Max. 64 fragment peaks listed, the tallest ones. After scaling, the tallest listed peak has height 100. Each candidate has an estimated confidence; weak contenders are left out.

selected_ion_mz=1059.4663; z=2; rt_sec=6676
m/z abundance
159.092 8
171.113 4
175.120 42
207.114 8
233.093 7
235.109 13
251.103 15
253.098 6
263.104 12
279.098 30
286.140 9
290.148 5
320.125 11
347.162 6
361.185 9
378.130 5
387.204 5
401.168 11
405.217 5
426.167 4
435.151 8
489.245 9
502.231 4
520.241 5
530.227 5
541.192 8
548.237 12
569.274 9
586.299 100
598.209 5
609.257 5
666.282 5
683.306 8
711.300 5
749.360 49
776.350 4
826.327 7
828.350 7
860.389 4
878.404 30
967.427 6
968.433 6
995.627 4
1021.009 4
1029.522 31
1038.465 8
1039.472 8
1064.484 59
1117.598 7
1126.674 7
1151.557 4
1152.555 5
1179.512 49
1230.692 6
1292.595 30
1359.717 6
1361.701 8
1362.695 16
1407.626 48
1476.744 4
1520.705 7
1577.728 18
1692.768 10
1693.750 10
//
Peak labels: y1 +R 175.120; y2 +D 290.148; y3 +A 361.185; y5 +GA 489.245; y6 +P 586.299; y7 +Y 749.360; y8 +E 878.404; y9 +W 1064.484; y10 +D 1179.512; y11 +L 1292.595; y12 +D 1407.626; y13 +L 1520.705; y14 +G 1577.728; y15 +D 1692.768; b2 +YD 279.098; b3 +F 426.167; b4 +D 541.192; b6 +GL 711.300; b7 +D 826.327; y6-NH3 569.274; y8-H2O 860.389; a2 251.103; a6 683.306; internal GL 171.113; internal DF-CO 235.109; internal DF 263.104; internal DGL 286.140; internal FDG 320.125; internal DFD 378.130; internal DGLD 401.168; internal DFDG 435.151; internal DLDW 530.227; imm. W 159.092
Assignment: YDFDGLDLDWEYPGAADR
Estimated probability: 90%
Chemical formula: C96H128N22O33 | Theoretical neutral mass: 2116.9014 Da | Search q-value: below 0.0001 | Order taken from the database: Y1-D2, G14-A15

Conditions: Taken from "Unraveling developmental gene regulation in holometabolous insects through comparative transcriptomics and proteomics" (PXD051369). The biological material was derived from Bombyx mori. Conditions of this sample: material: whole animal; time: pupa, day 3 post-pupation; stage: pupa. The digestion used trypsin. Run on Orbitrap Exploris 480, fragmented with HCD.